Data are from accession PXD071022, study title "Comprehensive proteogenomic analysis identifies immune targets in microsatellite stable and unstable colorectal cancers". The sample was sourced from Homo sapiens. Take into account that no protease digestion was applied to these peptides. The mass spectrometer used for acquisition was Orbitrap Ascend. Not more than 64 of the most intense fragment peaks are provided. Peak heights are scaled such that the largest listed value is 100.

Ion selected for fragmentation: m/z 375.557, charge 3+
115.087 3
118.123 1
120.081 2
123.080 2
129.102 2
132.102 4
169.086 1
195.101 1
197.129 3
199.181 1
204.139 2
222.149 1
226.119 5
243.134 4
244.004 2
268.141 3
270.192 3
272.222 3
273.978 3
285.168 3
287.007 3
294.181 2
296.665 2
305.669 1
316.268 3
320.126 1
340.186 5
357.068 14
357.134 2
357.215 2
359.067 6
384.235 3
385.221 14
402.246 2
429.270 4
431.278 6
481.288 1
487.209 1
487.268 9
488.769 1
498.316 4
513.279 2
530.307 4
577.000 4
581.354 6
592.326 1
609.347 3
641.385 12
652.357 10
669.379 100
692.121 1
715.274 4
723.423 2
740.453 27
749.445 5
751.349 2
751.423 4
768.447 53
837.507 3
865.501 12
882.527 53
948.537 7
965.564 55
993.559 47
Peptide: RLDQRVPQI - 0.99
Mods: none; Cleavages seen: 7 of 8; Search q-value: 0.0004; Species: Homo sapiens; Residues the ladder does not order: R1-L2
Annotated peaks:
669.38 b5
965.56 a8
768.45 b6
993.56 b8
740.45 a6
385.22 b3
641.39 a5
865.50 b7
652.36 b5-NH3
226.12 int(PQ)
340.19 y3-NH3
243.13 y2-NH3
132.10 y1
751.42 b6-NH3
285.17 int(QR)
270.19 b2
837.51 a7
197.13 int(VP)
384.24 int(QRV)
357.22 y3
513.28 b4
488.77 b8-NH3^2
481.29 int(QRVP)